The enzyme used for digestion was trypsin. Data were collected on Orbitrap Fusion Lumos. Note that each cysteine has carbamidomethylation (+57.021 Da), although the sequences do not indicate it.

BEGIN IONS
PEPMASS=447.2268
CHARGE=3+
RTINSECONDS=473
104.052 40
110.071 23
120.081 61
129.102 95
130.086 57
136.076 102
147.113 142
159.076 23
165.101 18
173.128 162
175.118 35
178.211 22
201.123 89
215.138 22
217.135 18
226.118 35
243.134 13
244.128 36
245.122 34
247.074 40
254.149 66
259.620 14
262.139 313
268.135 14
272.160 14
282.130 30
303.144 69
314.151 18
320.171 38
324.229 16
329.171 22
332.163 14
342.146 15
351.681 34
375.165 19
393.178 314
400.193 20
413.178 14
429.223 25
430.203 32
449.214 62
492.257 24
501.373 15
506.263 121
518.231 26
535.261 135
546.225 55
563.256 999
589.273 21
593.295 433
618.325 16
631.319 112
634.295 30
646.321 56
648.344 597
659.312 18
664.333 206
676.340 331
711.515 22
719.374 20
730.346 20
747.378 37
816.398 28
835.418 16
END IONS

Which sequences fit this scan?
YRENIASLMDK
How sure: 0.99

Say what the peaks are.
104.052 immonium M | 129.102 y1-H2O | 130.086 y1-NH3 | 136.076 immonium Y | 147.113 y1 | 159.076 internal-AS | 173.128 internal-SL-CO | 201.123 internal-SL | 244.128 y2-H2O | 245.122 y4-NH3++ | 247.074 internal-MD | 254.149 internal-IAS-H2O | 262.139 y2 | 272.160 internal-IAS | 282.130 b4++ | 303.144 b2-NH3 | 314.151 internal-SLM-H2O | 320.171 b2 | 332.163 internal-SLM | 375.165 y3-H2O | 393.178 y3 | 400.193 internal-REN | 449.214 b3 | 506.263 y4 | 535.261 a4 | 546.225 b4-NH3 | 563.256 b4 | 593.295 y5 | 646.321 y6-H2O | 648.344 a5 | 659.312 b5-NH3 | 664.333 y6 | 676.340 b5 | 730.346 b6-NH3 | 747.378 b6 | 816.398 b7-H2O

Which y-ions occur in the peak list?
y1, y2, y3, y4, y5 and y6.